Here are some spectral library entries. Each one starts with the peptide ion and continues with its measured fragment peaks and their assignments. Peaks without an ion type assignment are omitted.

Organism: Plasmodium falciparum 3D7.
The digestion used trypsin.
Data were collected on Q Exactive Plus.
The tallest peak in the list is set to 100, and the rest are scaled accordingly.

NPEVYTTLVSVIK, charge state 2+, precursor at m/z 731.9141
102.056 5 Imm-E
129.103 18 y1-H2O
130.087 12 y1-NH3
136.076 32 Imm-Y
147.113 16 y1
184.109 11 a2
187.108 2 VS internal
187.146 2 TL-CO internal
195.077 38 b2-NH3
199.109 11 PE-CO internal
201.124 12 EV-CO internal
211.109 2 EV-H2O internal
212.104 61 b2
213.161 2 LV internal
215.138 3 TL internal
227.103 30 PE internal
229.119 6 EV internal
242.186 2 y2-H2O
260.198 16 y2
265.121 2 YT internal
323.136 13 b3-H2O
324.119 40 b3-NH3
326.172 14 PEV internal
341.146 54 b3
359.267 6 y3
412.220 6 a4
415.256 3 TTLV internal
422.206 2 b4-H2O
423.188 14 b4-NH3
440.215 23 b4
446.298 29 y4
479.250 2 YTTL internal
545.367 14 y5
586.252 3 b5-NH3
658.452 12 y6
665.885 3 y12-H2O(2+)
674.893 11 y12(2+)
722.909 5 p-H2O(2+)
759.498 28 y7
787.367 3 b7-H2O
860.548 50 y8
999.513 2 b9-H2O
1005.599 6 y9-H2O
1023.611 100 y9
1104.666 2 y10-H2O
1122.681 49 y10
1233.702 7 y11-H2O
1251.717 17 y11
Reliability: 99%

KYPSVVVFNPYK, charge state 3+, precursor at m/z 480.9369
120.081 72 Imm-F
129.103 45 y1-H2O
130.087 15 y1-NH3
136.076 96 Imm-Y
147.113 36 y1
167.082 8 PS-H2O internal
171.150 19 VV-CO internal
185.093 9 PS internal
199.145 7 VV internal
212.103 5 NP internal
219.150 12 VF-CO internal
233.129 26 YP-CO internal
234.126 5 FN-CO internal
247.144 11 VF internal
261.124 20 YP internal
262.119 15 FN internal
266.150 21 PSV-H2O internal
284.161 48 PSV internal
292.165 9 b2
310.177 18 y2
361.188 7 VFN internal
375.167 7 NPY internal
383.230 26 PSVV internal
389.219 6 b3
407.230 100 y3
447.226 7 YPSV internal
458.242 14 b4-H2O
476.253 15 b4
503.262 5 y4-H2O
504.248 15 y4-NH3
521.273 31 y4
547.328 18 a5
557.312 14 b5-H2O
558.297 16 b5-NH3
575.321 68 b5
646.392 11 a6
668.342 72 y5
674.392 34 b6
767.411 75 y6
773.456 8 b7
866.480 17 y7
Reliability: 99%

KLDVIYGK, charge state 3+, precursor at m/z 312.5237
101.108 7 a1
129.103 67 y1-H2O
130.087 34 y1-NH3
136.076 57 Imm-Y
147.113 49 y1
175.589 2 y3-NH3(2+)
184.103 7 y3(2+)
186.124 21 y2-H2O
187.108 13 y2-NH3
193.097 4 YG-CO internal
204.135 100 y2
214.192 11 a2
221.094 5 YG internal
224.176 7 b2-H2O
225.160 6 b2-NH3
229.119 2 LD internal
240.645 2 y4(2+)
242.186 6 b2
249.160 3 IY-CO internal
277.157 2 IY internal
328.188 5 LDV internal
329.219 2 a3
339.203 14 b3-H2O
340.184 7 b3-NH3
357.214 28 b3
367.198 100 y3
428.288 40 a4
438.272 7 b4-H2O
439.257 5 b4-NH3
456.283 57 b4
480.283 8 y4
541.373 4 a5
569.368 3 b5
Reliability: 99%

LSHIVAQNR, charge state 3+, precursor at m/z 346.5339
101.072 8 Imm-Q
110.072 43 Imm-H
112.087 4 Imm-R-NH3
158.093 8 y1-NH3
173.128 4 a2
175.119 33 y1
183.113 5 b2-H2O
197.103 12 SH-CO internal
200.104 6 AQ internal
207.088 4 SH-H2O internal
223.156 9 HI-CO internal
225.099 95 SH internal
251.150 11 HI internal
272.135 17 y2-NH3
289.163 33 y2
320.172 22 b3-H2O
338.183 100 b3
399.207 5 y3-H2O
400.194 27 y3-NH3
417.221 42 y3
419.237 11 y7(2+)
423.272 10 a4
437.251 9 SHIV internal
451.268 21 b4
462.753 12 y8(2+)
471.231 21 y4-NH3
488.258 68 y4
550.335 12 b5
570.304 13 y5-NH3
587.327 52 y5
683.385 13 y6-NH3
700.411 48 y6
Reliability: 99%